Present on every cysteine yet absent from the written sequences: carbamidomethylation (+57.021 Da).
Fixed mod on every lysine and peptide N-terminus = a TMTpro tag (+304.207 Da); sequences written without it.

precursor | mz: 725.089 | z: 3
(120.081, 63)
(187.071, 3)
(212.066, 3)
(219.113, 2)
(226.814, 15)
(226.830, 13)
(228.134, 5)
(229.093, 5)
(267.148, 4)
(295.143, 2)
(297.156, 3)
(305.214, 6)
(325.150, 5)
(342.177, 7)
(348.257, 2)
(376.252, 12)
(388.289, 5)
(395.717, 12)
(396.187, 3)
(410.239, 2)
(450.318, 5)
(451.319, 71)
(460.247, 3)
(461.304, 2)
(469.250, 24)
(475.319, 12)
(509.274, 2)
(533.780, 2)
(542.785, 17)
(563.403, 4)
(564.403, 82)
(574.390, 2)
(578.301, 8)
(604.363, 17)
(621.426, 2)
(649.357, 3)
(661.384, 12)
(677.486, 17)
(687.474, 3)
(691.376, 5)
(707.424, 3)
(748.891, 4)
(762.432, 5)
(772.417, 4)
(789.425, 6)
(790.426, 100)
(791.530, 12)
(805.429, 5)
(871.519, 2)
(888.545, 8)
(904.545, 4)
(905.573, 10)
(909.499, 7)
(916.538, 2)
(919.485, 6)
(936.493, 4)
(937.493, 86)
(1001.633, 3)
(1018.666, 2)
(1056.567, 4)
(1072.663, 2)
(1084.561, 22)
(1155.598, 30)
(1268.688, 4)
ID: AVEGEFFALNNLLK 0.99
PTMs: only the fixed ones
Molecular formula: C89[13C]14H163N19[15N]4O27
Theoretical neutral mass: 2172.2440 Da
Matched intensity: 79%
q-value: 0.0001
From protein: Uncharacterized protein (Bd0173, Q6MRB7)
Organism: Bdellovibrio bacteriovorus
Measured neutral mass: 2172.245 Da
Residues whose order the peaks leave open: none
Peak assignments: [(790.426, "b5"), (937.493, "b6"), (564.403, "y2"), (451.319, "y1"), (120.081, "immonium F"), (1155.598, "b8"), (1084.561, "b7"), (604.363, "b3"), (677.486, "y3"), (475.319, "b2"), (791.530, "y4"), (376.252, "b1"), (661.384, "b4"), (905.573, "y5"), (888.545, "y5-NH3"), (909.499, "a6"), (342.177, "int(LNN)"), (919.485, "b6-H2O"), (305.214, "tag ion"), (228.134, "int(LN)"), (229.093, "int(NN)"), (762.432, "a5"), (1268.688, "b9"), (1056.567, "a7"), (267.148, "int(FF-CO)"), (772.417, "b5-H2O"), (1001.633, "y6-NH3"), (187.071, "int(EG)"), (1072.663, "y7-NH3"), (1018.666, "y6"), (348.257, "a1"), (219.113, "int(FA)"), (295.143, "int(FF)")]

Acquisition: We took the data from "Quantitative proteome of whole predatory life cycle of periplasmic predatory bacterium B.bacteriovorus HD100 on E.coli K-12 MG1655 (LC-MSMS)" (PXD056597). The sample is from Bdellovibrio bacteriovorus HD100. Conditions of this sample: strain: HD100 and K-12 MG1655; material: cell pellet; genotype: wild type; medium: Ca/HEPES buffer. Peptides were produced with trypsin as the protease. The mass spectrometer was Orbitrap Fusion Lumos.